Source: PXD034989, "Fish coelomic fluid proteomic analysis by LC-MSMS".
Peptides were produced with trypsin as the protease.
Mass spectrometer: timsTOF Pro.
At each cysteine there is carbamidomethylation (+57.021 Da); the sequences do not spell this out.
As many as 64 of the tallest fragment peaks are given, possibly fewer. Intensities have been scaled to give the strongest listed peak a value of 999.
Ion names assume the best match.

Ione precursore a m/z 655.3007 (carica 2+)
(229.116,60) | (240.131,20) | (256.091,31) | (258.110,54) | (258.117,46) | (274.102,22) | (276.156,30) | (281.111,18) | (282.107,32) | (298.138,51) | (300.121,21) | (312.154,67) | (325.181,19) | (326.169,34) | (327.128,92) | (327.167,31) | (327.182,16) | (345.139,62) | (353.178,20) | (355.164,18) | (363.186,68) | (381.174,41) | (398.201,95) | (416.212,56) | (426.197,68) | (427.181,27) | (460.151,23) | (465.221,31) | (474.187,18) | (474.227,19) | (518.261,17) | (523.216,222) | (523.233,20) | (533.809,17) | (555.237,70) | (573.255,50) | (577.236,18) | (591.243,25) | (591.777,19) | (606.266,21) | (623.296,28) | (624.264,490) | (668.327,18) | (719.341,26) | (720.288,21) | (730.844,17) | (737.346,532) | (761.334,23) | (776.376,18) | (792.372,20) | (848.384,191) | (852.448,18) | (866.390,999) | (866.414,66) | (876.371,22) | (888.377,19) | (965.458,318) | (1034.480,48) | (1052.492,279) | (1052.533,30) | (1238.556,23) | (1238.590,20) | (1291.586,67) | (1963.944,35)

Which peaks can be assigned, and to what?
[(276.156, "y2 +EK"), (363.186, "y3 +S"), (523.216, "y4 +C"), (624.264, "y5 +T"), (737.346, "y6 +I"), (866.390, "y7 +E"), (965.458, "y8 +V"), (1052.492, "y9 +S"), (1238.556, "y11 +GE"), (258.110, "b3 +AGE"), (345.139, "b4 +S"), (573.255, "b6 +VE"), (719.341, "y6-H2O"), (848.384, "y7-H2O"), (474.227, "y8-H2O++"), (1034.480, "y9-H2O"), (327.128, "b4-H2O"), (426.197, "b5-H2O"), (555.237, "b6-H2O"), (668.327, "b7-H2O"), (229.116, "internal VE"), (256.091, "internal GES-H2O"), (274.102, "internal GES")]

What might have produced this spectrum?
1. AGESVEITCSEK (prob. 0.99)

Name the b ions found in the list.
b3, b4 and b6.

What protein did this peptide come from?
Complement factor H-like isoform X1 (LOC113064969, A0A6P6M5B8, Carassius auratus), residues 463 to 474; the same sequence is also encoded elsewhere (other genes: 25).